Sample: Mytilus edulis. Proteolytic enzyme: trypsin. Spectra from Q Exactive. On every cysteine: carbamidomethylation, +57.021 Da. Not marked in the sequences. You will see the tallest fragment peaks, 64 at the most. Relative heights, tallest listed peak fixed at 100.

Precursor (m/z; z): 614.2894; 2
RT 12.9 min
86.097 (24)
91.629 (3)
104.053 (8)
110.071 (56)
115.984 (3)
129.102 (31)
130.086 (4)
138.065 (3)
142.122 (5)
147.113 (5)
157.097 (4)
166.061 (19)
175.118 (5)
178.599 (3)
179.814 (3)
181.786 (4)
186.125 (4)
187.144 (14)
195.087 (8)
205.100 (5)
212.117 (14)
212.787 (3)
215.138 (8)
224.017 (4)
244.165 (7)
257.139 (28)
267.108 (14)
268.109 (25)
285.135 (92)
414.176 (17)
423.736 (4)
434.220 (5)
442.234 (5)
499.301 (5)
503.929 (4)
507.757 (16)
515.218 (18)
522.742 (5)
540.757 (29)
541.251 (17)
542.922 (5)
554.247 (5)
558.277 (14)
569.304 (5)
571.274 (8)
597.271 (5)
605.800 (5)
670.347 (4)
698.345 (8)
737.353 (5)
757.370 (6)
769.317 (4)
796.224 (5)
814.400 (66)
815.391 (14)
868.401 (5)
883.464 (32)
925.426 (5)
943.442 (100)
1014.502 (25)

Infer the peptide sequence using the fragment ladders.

Precursor m/z = 614.2894, charge = 2+, neutral mass = 1226.564 Da.

Beginning at water plus a proton (19.018), read the y ions from the C-terminus:
y1 175.118: +156.100 = R
y3 434.220: +259.102 = a gap that fits C(+57.02) + V, or M + Q (order open)
y4 571.274: +137.054 = H
y5 670.347: +99.073 = V
y6 757.370: +87.023 = S
y7 814.400: +57.030 = G
y8 943.442: +129.042 = E
Step from the final y ion to the whole peptide (MH+): 284.13 = a gap that fits F + H (order open)

Reading the b ions from the N-terminus, with a proton (1.007) as the start:
b2 285.135: +284.128 = a gap that fits F + H (order open)
b3 414.176: +129.041 = E

So far the sequence reads (284.128 Da)EGSVH(259.102 Da)R, with masses in place of the unread parts.

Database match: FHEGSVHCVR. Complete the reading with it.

Gap 284.128 -> FH (284.127)
Gap 259.102 -> C[Carbamidomethyl]V (259.099)
Its calculated mass is 1226.561 Da, and the precursor gives 1226.564.

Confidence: 99%
Peak annotations:
943.44 y8
285.14 b2
814.40 y7
110.07 immonium H
540.76 y9(2+)
257.14 a2
414.18 b3
267.11 int. HE
571.27 y4
757.37 y6
925.43 y8-H2O
175.12 y1
434.22 y3
554.25 y4-NH3
670.35 y5